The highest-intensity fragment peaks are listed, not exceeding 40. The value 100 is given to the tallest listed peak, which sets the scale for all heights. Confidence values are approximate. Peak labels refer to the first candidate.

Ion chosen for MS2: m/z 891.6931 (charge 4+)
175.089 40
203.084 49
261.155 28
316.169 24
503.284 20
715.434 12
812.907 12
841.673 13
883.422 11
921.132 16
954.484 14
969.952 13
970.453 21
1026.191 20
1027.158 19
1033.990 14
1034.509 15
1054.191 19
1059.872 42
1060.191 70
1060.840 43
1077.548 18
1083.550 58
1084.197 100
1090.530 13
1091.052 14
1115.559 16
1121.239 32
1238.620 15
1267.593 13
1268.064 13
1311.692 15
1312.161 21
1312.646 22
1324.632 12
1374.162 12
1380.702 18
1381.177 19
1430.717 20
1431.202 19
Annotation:
261.155,y2
503.284,y4
715.434,y6
1238.620,y11
969.952,y17 2+
1033.990,y18 2+
1090.530,y19 2+
1311.692,y23 2+
1430.717,y25 2+
1026.191,y27 3+
1059.872,y28 3+
1083.550,y29 3+
812.907,y29 4+
1121.239,y30 3+
203.084,b2
316.169,b3
1077.548,y9-NH3
1267.593,b12-H2O
175.089,a2
970.453,y17 2+ M+1
First choice: AMIATSETHTELVIKEADRNDSGTYDLVLENK
Reliability: 90%
Modifications: none | Chemical formula: C151H247N41O56S | Theoretical neutral mass: 3562.7461 Da | Precursor mass error: -0.8 ppm | Backbone bonds with an ion: 13 of 31 | Source protein: Titin (Ttn, A2ASS6) | Protein positions: 31970-32001 | Taxon: Mus musculus | Measured neutral mass: 3562.743 Da

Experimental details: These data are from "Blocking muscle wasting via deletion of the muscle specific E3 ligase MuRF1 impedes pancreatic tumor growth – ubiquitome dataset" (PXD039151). Origin (species): Mus musculus. Recorded for this sample: material: tibialis anterior muscle (pooled); extract: diGly (K-ε-GG) ubiquitin remnant peptide enrichment. enzyme=trypsin. Setup: Orbitrap Fusion Lumos, HCD.